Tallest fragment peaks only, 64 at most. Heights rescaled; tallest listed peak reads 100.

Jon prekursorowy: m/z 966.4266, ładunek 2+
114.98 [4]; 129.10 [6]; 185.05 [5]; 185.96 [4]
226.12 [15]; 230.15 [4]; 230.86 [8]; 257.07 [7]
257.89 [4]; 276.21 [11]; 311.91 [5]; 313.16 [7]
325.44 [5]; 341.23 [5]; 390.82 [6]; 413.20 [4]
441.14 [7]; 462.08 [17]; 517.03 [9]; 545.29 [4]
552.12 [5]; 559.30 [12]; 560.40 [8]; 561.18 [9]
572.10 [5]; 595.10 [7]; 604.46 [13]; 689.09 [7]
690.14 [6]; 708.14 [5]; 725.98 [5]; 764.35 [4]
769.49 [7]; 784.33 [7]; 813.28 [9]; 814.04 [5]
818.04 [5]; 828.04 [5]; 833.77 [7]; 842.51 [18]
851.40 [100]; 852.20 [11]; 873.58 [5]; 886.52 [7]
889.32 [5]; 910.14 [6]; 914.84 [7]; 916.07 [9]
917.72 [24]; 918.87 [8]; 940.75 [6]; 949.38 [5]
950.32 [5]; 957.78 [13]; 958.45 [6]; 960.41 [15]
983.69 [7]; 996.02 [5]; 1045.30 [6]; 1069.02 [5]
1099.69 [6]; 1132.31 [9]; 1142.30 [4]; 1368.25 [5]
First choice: TEPQSGAEGDAAQEVGEEK
Est. probability: 99%
PTMs: none; Formula: C77H122N22O36; Calculated monoisotopic mass: 1930.8392 Da; Precursor error: -0.3 ppm; Intensity explained: 37%; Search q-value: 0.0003; Protein match: Kismet, isoform C (kis, B7Z002); Position in protein: 1574-1592; Organism: Drosophila melanogaster; Precursor neutral mass: 1930.839 Da; Order taken from the database: P3-E8, G9-D10, A12-E14, G16-E17, E18-K19
Identified fragments: y1-H2O = 129.10 | b2 = 230.86 | y2 = 276.21 | y4 = 462.08 | y5 = 561.18 | a6 = 572.10 | y17-H2O++ = 842.51 | y17++ = 851.40 | y8 = 889.32 | y18++ = 916.07 | y9 = 960.41 | y11 = 1132.31

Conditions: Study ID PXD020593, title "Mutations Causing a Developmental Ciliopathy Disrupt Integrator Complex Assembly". Species in the dataset: Drosophila melanogaster and Homo sapiens. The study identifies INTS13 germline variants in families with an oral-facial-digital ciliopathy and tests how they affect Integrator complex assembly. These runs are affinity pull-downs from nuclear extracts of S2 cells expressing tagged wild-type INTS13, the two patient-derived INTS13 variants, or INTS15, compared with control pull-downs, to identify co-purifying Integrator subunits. Sample conditions: strain: S2. The peptides result from digestion with trypsin. Spectra were acquired on Orbitrap Fusion. The fragment scans are low resolution (about ±0.5 m/z).